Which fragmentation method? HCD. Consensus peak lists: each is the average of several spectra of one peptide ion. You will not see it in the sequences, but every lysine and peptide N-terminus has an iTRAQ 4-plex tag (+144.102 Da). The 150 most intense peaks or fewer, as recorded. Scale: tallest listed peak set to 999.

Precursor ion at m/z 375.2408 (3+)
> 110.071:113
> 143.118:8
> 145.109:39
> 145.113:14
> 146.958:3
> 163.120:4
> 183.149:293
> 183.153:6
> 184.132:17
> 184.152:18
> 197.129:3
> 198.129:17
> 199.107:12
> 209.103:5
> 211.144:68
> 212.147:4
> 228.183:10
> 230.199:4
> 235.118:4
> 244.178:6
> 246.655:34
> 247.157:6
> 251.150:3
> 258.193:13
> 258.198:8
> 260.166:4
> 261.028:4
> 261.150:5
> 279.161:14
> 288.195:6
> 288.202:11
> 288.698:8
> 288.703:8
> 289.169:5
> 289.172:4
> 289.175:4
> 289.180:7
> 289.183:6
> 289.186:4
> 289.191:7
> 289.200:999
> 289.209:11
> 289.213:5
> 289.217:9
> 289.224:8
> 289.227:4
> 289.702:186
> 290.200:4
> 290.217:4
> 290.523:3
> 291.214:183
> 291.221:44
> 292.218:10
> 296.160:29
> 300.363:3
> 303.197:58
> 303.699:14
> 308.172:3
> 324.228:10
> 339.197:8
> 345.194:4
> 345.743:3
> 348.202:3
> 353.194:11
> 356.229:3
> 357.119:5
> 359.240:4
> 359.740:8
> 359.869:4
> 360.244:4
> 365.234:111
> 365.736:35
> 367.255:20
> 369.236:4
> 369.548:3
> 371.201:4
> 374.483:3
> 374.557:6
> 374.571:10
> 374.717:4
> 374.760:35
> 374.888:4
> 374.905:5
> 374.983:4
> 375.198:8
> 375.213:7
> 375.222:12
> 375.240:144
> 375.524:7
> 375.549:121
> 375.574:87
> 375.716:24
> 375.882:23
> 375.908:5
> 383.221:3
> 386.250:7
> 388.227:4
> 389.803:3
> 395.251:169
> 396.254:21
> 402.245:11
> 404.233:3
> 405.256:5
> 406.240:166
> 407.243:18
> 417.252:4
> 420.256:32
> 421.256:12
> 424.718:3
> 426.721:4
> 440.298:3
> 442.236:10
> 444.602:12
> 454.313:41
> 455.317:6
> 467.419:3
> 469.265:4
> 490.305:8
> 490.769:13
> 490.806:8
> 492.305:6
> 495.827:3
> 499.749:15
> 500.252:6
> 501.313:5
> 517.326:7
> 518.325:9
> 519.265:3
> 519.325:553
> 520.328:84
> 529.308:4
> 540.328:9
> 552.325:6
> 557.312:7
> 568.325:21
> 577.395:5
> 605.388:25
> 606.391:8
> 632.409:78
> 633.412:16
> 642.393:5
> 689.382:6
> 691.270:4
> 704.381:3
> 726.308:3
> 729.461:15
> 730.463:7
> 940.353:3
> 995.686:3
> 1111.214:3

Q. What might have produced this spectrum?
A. IHPILDK
Probability correct: 99%

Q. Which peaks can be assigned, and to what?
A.
y3 519.325
int. PI-CO 183.149
y1 291.214
b2 395.251
y2 406.240
p+++ 375.240
imm(H) 110.071
y5++ 365.234
p+++ isotope 375.574
y3 isotope 520.328
y4 632.409
int. PI 211.144
b4++ 303.197
whole tag 145.109
y5++ isotope 365.736
b3++ 246.655
b4 605.388
b2 isotope 396.254
a2 367.255
y2 isotope 407.243
int. PI-CO isotope 184.152
b2++ 198.129
y4 isotope 633.412
y5 729.461
b4++ isotope 303.699
b1 258.193
y1 isotope 292.218
int. PIL 324.228
b5++ 359.740
b4 isotope 606.391
y5 isotope 730.463
b3++ isotope 247.157
b3 492.305
y3-H2O 501.313
p+++ 2nd isotope 375.908
a4 577.395
y2-H2O 388.227
a1 230.199
y3++ 260.166
b6++ 417.252
int. HP 235.118
p-H2O+++ 369.236
b5++ isotope 360.244
int. PI isotope 212.147
y5-H2O++ 356.229
int. HPI 348.202

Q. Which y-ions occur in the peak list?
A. y1, y2, y3, y4 and y5.

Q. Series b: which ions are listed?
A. b1, b2, b3, b4, b5 and b6.